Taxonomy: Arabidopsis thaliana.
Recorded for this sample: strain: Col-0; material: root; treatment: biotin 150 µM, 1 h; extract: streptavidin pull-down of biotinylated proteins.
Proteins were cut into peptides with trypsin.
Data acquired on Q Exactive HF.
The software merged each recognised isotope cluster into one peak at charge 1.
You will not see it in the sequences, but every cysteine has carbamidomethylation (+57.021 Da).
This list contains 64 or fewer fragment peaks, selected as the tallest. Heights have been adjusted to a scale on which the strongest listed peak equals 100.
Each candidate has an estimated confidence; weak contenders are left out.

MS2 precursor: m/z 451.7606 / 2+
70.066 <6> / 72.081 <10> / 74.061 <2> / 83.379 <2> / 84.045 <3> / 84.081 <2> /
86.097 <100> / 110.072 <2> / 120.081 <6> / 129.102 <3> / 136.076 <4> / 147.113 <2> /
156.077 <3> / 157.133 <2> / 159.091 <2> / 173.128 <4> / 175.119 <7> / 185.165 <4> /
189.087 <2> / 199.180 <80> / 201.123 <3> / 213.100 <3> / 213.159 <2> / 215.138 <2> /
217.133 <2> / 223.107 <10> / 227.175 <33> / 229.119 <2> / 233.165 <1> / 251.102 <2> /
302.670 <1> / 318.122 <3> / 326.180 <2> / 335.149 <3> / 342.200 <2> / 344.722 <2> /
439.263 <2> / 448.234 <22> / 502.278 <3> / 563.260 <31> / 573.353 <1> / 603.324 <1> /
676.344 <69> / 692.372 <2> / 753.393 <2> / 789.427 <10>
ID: LLLDICR
Conf.: near certain
Modified residues: only the fixed ones | Molecular formula: C39H71N11O11S | Monoisotopic mass: 901.5055 Da | Error: +1.2 ppm | Bond coverage: 6 of 6 | Order not shown by the fragments: none
Assigned peaks: 86.097 Imm-L/I, 199.180 a2, 676.344 y5, 227.175 b2, 563.260 y4, 448.234 y3, 789.427 y6, 175.119 y1, 318.122 y2-NH3, 335.149 y2, 201.123 int. LD-CO, 229.119 int. LD, 342.200 int. LLD